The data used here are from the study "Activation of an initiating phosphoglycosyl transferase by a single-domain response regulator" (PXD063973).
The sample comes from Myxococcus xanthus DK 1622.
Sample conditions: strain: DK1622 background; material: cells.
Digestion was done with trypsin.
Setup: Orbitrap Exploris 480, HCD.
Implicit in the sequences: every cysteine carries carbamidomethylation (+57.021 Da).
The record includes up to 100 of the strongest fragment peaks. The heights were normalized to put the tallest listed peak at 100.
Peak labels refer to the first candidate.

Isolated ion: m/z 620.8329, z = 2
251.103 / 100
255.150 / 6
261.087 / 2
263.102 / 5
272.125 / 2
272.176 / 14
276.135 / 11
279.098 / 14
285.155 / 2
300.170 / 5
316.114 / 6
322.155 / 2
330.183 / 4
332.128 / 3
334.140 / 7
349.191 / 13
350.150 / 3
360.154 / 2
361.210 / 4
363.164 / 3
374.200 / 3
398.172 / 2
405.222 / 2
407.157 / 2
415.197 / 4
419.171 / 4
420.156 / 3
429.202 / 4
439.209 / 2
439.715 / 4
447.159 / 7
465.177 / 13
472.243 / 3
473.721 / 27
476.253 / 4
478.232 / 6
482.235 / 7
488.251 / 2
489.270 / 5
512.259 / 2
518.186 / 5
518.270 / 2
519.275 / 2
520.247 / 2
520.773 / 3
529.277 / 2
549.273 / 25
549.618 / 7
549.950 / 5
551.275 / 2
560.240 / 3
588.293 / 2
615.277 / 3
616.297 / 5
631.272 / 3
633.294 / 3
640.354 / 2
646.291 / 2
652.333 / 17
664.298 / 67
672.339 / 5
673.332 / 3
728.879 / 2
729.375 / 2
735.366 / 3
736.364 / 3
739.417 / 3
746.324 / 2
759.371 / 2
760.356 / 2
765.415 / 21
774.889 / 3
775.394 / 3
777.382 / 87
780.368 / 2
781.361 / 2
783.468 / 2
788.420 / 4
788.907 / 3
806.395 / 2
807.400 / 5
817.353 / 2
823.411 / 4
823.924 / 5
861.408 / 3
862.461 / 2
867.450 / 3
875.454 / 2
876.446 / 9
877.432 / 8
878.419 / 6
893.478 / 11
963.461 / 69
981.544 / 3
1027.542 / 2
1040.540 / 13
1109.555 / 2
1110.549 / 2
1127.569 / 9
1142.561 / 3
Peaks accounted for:
765.42 → y6
652.33 → y5
1040.54 → y8
893.48 → y7
1127.57 → y9
876.45 → y7-NH3
489.27 → y4
330.18 → b3-H2O
361.21 → y3
476.25 → b4
520.77 → y8++
472.24 → y4-NH3
735.37 → b6-NH3
1110.55 → y9-NH3
512.26 → y8-NH3++
862.46 → b7-H2O
1109.56 → y9-H2O
What it could be:
- LSFQLYQDVK: 90%
PTMs: none
Calculated mass: 1239.6499 Da
Backbone bonds with an ion: 7 of 9
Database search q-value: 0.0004
Protein: Uncharacterized protein (MXAN_2454, Q1D9J9)
Taxon: Myxococcus xanthus
Neutral mass: 1239.651 Da
Peptide ends: one end was not made by the enzyme
Residues the ladder does not order: D8-K10